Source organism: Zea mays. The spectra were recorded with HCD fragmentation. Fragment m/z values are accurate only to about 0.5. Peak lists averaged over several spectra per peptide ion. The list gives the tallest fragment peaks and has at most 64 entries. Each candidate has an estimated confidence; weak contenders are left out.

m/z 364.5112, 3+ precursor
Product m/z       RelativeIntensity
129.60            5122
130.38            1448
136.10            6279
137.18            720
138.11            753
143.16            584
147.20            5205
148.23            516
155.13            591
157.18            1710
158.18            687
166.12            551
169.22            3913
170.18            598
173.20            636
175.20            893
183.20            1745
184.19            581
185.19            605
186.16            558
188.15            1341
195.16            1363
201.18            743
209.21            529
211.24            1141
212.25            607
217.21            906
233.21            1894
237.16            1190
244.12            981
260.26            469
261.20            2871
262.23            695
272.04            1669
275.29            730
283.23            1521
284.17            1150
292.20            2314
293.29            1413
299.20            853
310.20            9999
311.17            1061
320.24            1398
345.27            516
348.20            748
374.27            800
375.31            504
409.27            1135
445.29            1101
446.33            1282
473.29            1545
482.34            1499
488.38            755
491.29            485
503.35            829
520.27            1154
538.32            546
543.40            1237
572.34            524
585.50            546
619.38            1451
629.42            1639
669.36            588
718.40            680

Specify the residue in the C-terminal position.
K, that is, lysine.

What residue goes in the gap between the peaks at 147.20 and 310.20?
A residue mass of 163.06, that of tyrosine (Y), matches the observed gap of 163.00.

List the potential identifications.
LMEVHGDYK 0.95

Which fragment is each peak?
147.20 [y1]; 310.20 [y2]; 482.34 [y4]; 619.38 [y5]; 718.40 [y6]; 374.27 [b3]; 237.16 [b4^2+]; 292.20 [y2-H2O]; 217.21 [a2]; 473.29 [b4 or b8^2+]; 136.10 [Imm-Y]

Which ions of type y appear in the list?
y1, y2, y4, y5 and y6.

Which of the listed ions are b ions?
b3 and b4.

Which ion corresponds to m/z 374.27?
Assignment for m/z 374.27: b3, i.e. the first 3 residues (LME), charge 1+.